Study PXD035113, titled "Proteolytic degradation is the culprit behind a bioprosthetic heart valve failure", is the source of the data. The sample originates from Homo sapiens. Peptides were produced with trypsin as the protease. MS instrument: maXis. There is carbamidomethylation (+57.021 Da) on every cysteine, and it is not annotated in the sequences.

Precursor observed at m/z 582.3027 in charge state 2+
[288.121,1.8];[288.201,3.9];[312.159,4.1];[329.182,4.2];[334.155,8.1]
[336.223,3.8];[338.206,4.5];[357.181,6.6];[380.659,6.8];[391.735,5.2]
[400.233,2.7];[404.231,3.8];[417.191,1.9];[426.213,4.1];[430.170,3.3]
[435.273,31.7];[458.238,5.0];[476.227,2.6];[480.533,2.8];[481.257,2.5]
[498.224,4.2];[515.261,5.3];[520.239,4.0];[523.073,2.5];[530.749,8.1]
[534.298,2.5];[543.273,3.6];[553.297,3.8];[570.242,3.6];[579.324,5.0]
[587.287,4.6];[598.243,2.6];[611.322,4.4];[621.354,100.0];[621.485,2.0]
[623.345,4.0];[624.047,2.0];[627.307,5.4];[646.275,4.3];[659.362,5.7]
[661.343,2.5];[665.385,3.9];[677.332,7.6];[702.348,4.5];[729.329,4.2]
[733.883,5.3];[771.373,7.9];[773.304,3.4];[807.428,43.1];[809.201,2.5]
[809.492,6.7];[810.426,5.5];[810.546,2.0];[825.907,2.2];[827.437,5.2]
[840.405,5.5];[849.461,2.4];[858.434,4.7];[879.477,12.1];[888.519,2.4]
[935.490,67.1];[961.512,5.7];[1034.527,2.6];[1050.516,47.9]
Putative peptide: LDGAWWFLR, probability 99%
Mods: none | Formula: C58H78N14O12 | Theoretical neutral mass: 1162.5924 Da | Explained intensity: 59% | Bonds covered: 6 of 8 | Source protein: Tubulointerstitial nephritis antigen-like (TINAGL1, Q9GZM7) | Location: 275-283 | Stretches of unproven order: G3-A4, L8-R9
Marked peaks: 288.20 is y2 | 329.18 is a4 | 334.16 is int(WF) | 357.18 is b4 | 430.17 is int(DGAW) | 435.27 is y3 | 621.35 is y4 | 729.33 is b6 | 807.43 is y5 | 935.49 is y7 | 1050.52 is y8